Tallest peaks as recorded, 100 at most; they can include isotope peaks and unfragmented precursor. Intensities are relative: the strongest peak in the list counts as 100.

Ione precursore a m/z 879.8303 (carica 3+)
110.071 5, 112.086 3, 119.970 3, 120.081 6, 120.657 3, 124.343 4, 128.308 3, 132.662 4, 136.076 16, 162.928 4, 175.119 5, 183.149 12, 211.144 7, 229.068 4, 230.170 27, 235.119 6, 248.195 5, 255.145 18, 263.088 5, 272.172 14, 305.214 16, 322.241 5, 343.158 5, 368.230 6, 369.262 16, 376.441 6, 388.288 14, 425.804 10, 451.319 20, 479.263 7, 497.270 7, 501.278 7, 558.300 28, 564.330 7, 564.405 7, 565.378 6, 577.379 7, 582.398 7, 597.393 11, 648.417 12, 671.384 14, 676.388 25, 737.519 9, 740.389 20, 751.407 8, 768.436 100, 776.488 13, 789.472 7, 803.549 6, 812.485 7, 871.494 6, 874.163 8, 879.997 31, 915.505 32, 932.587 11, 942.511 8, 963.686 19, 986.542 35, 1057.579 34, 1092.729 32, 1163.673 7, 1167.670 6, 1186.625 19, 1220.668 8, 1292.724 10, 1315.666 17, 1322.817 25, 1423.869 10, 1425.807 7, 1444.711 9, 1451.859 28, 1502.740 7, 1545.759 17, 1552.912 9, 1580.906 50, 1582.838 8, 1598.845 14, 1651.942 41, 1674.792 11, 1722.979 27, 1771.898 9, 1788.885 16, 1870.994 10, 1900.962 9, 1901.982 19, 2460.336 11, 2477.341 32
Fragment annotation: y1 (175.119), y2 (272.172), y5 (501.278), y6 (558.300), y7 (671.384), y8 (768.436), y9 (915.505), y10 (986.542), y11 (1057.579), y12 (1186.625), y13 (1315.666), y14 (1444.711), y15 (1545.759), y16 (1674.792), y18 (1900.962), b1 (737.519), b1^2 (369.262), b2^2 (425.804), b3 (963.686), b4 (1092.729), b5^2 (597.393), b6 (1322.817), b7 (1451.859), b8 (1580.906), b9 (1651.942), b10 (1722.979), y2-NH3 (255.145), y8-NH3 (751.407), a7 (1423.869), a8 (1552.912), p-NH3^3 (874.163), int PL-CO (183.149), int PL (211.144), int PLGGAT (497.270), R-NH3 immonium (112.086), F immonium (120.081), cleaved tag (305.214), y18 iso1 (1901.982)
Top candidate: (tmtpro)-K(tmtpro)LLETEEEAAFPLGGATPR (confident)
PTMs: a TMTpro tag on the N-terminus and a TMTpro tag on K1
Calculated monoisotopic mass: 2636.4671 Da
Mass error: +0.8 ppm
Matched intensity: 61%
Bond coverage: 16 of 18
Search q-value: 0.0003
From protein: Amine oxidase [copper-containing] 3 (Aoc3, O70423)
Location: 567-585
Neutral mass: 2636.469 Da
Stretches of unproven order: G15-T17

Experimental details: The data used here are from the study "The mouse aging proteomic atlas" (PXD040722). Sampled organism(s): Mus musculus. Experimental condition: strain: C57BL/6J; genotype: wild type; mixed in run: ages 6, 15, 24 and 30 months. Digestion: trypsin. Recorded on Orbitrap Fusion Lumos.